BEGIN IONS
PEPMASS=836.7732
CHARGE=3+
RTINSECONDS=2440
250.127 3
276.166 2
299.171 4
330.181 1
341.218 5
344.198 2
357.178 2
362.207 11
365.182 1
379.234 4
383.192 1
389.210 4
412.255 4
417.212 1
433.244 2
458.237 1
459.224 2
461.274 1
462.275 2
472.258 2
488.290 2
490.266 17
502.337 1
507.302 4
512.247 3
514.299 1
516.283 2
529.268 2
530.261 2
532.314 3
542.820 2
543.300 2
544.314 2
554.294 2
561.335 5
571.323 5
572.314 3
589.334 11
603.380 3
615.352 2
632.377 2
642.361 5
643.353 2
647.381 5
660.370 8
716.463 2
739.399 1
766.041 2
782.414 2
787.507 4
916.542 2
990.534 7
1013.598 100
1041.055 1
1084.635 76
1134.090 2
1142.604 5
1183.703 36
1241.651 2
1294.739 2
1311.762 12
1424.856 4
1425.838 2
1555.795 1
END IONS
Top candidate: LQDATPLTLGQEVGGFVAQLDHAK - fairly confident
Mass error: -1.7 ppm
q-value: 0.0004
Species: Myxococcus xanthus
Observed mass: 2507.298 Da
Marked peaks: y19^2+ (990.534), y11 (1142.604), b5 (529.268), b3 (357.178), y22^2+ (1134.090), y12 (1241.651), y7 (782.414), y10^2+ (543.300), y15 (1555.795), y20^2+ (1041.055), y7-17^2+ (383.192), b7 (739.399)

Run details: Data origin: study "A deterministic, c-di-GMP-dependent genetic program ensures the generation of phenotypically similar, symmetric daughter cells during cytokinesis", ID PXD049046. Sample origin: Myxococcus xanthus. The sample: material: cells; treatment: biotin 100 µM and cephalexin 35 µg/ml; time: 4 h; medium: 1% CTT liquid medium; extract: streptavidin enrichment of biotinylated proteins, on-bead tryptic digest. Proteolytic enzyme: trypsin. For these measurements the instrument was Orbitrap Exploris 480 and fragmentation was done by HCD.